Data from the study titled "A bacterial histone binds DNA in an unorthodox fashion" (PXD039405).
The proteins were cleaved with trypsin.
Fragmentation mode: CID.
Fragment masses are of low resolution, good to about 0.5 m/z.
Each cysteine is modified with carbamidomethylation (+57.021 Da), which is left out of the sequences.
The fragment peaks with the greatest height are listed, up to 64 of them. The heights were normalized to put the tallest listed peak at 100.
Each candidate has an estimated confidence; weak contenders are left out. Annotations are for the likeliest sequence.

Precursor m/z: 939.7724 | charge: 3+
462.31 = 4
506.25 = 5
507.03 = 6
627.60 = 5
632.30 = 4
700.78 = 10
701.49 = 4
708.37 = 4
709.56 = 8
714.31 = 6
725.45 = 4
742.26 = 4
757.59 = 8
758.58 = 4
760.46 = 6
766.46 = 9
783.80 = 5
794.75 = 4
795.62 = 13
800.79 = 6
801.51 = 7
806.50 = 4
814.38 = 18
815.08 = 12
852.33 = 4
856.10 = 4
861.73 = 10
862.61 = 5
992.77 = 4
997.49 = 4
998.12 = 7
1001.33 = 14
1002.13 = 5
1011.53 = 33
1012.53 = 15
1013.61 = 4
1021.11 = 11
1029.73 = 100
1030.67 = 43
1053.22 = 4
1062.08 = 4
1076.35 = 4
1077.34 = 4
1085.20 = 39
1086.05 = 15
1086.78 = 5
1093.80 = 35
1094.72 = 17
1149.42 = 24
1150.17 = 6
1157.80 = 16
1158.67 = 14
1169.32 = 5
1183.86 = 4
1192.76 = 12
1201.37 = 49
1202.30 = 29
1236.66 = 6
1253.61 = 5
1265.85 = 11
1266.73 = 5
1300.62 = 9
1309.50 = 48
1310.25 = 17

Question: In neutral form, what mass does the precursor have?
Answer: Computed: 2816.295 Da. Method: (m/z − 1.00728) × 3.

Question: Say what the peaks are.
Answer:
y(4): 462.31
y(6): 714.31
y(9): 1011.53
y(11): 1253.61
y(13)^2: 757.59
y(14)^2: 814.38
y(17)^2: 1001.33
y(18)^2: 1029.73
y(19)^2: 1093.80
y(20)^2: 1157.80
y(21)^2: 1201.37
y(22)^2: 1265.85
y(23)^2: 1309.50
b(6): 632.30
b(7): 760.46
b(13)^2: 709.56
y(11)-NH3: 1236.66
b(7)-H2O: 742.26
y(9)+i: 1012.53

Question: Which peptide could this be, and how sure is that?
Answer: SLSESQQGEMLNIM(ox)NQPSLHDSVEK
Confidence: very strong, 98%

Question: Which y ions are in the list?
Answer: y4, y6, y9, y11, y13, y14, y17, y18, y19, y20, y21, y22 and y23.